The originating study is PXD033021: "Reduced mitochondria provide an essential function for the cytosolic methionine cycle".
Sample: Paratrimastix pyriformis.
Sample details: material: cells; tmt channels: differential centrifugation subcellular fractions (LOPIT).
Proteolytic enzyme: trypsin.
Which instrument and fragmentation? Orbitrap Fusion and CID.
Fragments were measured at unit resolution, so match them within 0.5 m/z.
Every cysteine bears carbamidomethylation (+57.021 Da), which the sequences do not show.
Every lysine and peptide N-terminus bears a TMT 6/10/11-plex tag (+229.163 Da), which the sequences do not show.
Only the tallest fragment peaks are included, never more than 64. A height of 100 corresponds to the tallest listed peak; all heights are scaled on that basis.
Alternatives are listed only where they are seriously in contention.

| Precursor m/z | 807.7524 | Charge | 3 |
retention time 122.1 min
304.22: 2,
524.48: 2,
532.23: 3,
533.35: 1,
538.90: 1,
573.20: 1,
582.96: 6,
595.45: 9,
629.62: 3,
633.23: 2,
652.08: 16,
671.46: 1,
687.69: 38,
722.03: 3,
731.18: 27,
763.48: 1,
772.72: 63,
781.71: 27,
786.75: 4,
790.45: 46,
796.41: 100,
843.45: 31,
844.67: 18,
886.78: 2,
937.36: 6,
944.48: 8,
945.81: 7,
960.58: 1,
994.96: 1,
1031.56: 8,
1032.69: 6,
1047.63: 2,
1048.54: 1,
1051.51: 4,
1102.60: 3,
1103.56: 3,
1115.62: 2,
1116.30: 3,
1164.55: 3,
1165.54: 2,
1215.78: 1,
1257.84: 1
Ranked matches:
  QLTVW[+3.9949]VSPLPSGCSSDEVAR (40%)
Measured neutral mass: 2420.235 Da
Peak annotations:
304.22: 2 ?,
524.48: 2 ?,
532.23: 3 ?,
533.35: 1 ?,
538.90: 1 ?,
573.20: 1 ?,
582.96: 6 y11^2+,
595.45: 9 ?,
629.62: 3 ?,
633.23: 2 ?,
652.08: 16 ?,
671.46: 1 ?,
687.69: 38 y13^2+,
722.03: 3 ?,
731.18: 27 y14^2+,
763.48: 1 ?,
772.72: 63 ?,
781.71: 27 ?,
786.75: 4 ?,
790.45: 46 ?,
796.41: 100 ?,
843.45: 31 b5-H2O,
844.67: 18 ?,
886.78: 2 ?,
937.36: 6 ?,
944.48: 8 ?,
945.81: 7 ?,
960.58: 1 ?,
994.96: 1 ?,
1031.56: 8 ?,
1032.69: 6 ?,
1047.63: 2 ?,
1048.54: 1 ?,
1051.51: 4 ?,
1102.60: 3 ?,
1103.56: 3 ?,
1115.62: 2 ?,
1116.30: 3 ?,
1164.55: 3 y11,
1165.54: 2 y11 13C,
1215.78: 1 ?,
1257.84: 1 ?